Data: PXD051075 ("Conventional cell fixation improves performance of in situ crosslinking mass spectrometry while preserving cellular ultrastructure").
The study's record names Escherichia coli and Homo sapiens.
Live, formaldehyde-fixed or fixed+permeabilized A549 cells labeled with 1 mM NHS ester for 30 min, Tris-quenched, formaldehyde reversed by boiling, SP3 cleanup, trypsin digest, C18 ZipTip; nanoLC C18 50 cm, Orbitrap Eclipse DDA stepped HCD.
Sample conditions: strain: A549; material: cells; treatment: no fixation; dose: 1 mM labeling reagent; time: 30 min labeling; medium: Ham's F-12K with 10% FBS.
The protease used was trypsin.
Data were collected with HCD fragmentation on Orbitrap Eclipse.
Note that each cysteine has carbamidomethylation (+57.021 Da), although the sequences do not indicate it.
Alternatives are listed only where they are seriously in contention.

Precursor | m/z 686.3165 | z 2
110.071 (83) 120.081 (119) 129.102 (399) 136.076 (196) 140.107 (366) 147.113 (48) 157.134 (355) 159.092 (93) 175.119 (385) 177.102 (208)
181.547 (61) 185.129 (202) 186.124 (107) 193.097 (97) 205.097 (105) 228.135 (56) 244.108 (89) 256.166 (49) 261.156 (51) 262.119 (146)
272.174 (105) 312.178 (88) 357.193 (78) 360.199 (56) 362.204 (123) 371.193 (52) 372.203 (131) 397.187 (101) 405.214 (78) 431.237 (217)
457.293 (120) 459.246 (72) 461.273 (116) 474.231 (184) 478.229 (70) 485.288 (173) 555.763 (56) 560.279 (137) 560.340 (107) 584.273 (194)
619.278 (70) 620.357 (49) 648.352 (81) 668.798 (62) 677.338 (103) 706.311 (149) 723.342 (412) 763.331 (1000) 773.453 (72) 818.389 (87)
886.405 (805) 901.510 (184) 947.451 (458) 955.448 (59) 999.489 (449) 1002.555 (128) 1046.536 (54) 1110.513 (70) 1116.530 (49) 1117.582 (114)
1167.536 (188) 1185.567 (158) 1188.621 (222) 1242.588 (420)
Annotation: 175.119 y1 +R, 312.178 y2 +H, 459.246 y3 +F, 619.278 y4 +C, 706.311 y5 +S, 763.331 y6 +G, 947.451 y7 +K(+56.03), 474.231 y7++, 1110.513 y8 +Y, 555.763 y8++, 1167.536 y9 +G, 584.273 y9++, 205.097 b2 +GF, 262.119 b3 +G, 244.108 b3-H2O, 177.102 a2, 405.214 internal GYK(+56.03), 110.071 imm(H), 120.081 imm(F), 136.076 imm(Y)
Proposed sequence: GFGYK(+56.03)GSCFHR
Probability correct: 0.90
Lower-ranked matches: none close
Modified residues: propionylation on K5
Molecular formula: C62H86N18O16S
Theoretical neutral mass: 1370.6190 Da
Error: -0.4 ppm
Share of listed intensity explained: 36%
Cleavages seen: 9 of 10
From protein: Peptidyl-prolyl cis-trans isomerase A (PPIA, P62937)
Protein's organism: Homo sapiens
Measured neutral mass: 1370.618 Da
Residues whose order the peaks leave open: G1-F2